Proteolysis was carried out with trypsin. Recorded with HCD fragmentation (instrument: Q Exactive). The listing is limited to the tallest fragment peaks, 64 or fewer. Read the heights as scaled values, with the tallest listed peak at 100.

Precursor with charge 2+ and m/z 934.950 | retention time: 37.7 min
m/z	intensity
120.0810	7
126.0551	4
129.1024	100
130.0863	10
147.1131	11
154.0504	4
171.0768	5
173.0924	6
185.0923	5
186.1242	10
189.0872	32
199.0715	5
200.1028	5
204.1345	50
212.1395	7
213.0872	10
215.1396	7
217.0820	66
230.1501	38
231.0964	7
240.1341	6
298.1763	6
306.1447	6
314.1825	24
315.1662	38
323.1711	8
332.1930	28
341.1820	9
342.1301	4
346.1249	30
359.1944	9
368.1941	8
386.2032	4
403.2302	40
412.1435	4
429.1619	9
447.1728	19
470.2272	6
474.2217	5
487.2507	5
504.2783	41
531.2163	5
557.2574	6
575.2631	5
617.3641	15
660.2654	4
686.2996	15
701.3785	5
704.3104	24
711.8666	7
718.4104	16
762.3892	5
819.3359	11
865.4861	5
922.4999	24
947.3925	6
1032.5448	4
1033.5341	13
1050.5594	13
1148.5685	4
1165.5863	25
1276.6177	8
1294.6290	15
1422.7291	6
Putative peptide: SEETKEN[Deamidated]QGFTLTAQGK
Conf.: 0.99
Other candidates: none close
Modified residues: deamidation on N7; Formula: C78H125N21O32; Calculated mass: 1867.8800 Da; Observed mass: 1867.885 Da; Order taken from the database: S1-E2
Annotated peaks: Imm-F 120.08; y1-H2O+ 129.10; y1-NH3+ 130.09; y1+ 147.11; internal TA 173.09; y2-H2O+ 186.12; a2+ 189.09; b2-H2O+ 199.07; internal AQ 200.10; y2+ 204.13; internal TK-H2O 212.14; internal ET-H2O 213.09; internal TL 215.14; b2+ 217.08; internal TK 230.15; internal ET 231.10; internal GFT 306.14; y3-H2O+ 314.18; y3-NH3+ 315.17; y3+ 332.19; internal ETK-H2O 341.18; b3+ 346.12; internal ETK 359.19; y4-NH3+ 386.20; y4+ 403.23; b4-H2O+ 429.16; b4+ 447.17; internal TKEN[Deamidated] 474.22; y5-NH3+ 487.25; y5+ 504.28; b5-H2O+ 557.26; b5+ 575.26; y6+ 617.36; b6-H2O+ 686.30; y7-NH3+ 701.38; b6+ 704.31; y13++ 711.87; y7+ 718.41; y14++ 762.39; b7+ 819.34; y8+ 865.49; y9+ 922.50; b8+ 947.39; y10-H2O+ 1032.54; y10-NH3+ 1033.53; y10+ 1050.56; y11-NH3+ 1148.57; y11+ 1165.59; y12-H2O+ 1276.62; y12+ 1294.63; y13+ 1422.73